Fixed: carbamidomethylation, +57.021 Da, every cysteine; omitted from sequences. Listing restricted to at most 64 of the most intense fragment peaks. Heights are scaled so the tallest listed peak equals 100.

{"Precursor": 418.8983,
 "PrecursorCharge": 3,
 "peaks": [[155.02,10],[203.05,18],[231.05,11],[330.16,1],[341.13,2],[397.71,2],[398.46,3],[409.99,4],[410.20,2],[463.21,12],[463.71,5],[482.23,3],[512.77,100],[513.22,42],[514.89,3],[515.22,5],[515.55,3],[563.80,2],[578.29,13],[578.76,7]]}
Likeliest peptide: VMVMSHLGRPK
Match probability: 0.90
Modified residues: none; Formula: C54H95N17O13S2; Error: -0.5 ppm; Share of listed intensity explained: 63%; Cleavages seen: 3 of 10; Protein: Phosphoglycerate kinase (pgk, A0A1E7YWR9); Neutral mass: 1253.673 Da; Residues the ladder does not order: M4-K11
Peak assignments: y8++ = 463.21; y9++ +V = 512.77; y10++ +M = 578.29; b2+ +VM = 231.05; b3+ +V = 330.16; a2+ = 203.05

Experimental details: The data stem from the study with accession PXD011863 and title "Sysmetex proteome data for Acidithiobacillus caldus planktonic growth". Species sampled: Acidithiobacillus caldus. Conditions of this sample: material: planktonic cells. Proteins were digested with trypsin. The measurements were made on LTQ Orbitrap Elite. MS2 resolution: low (0.5 m/z tolerance).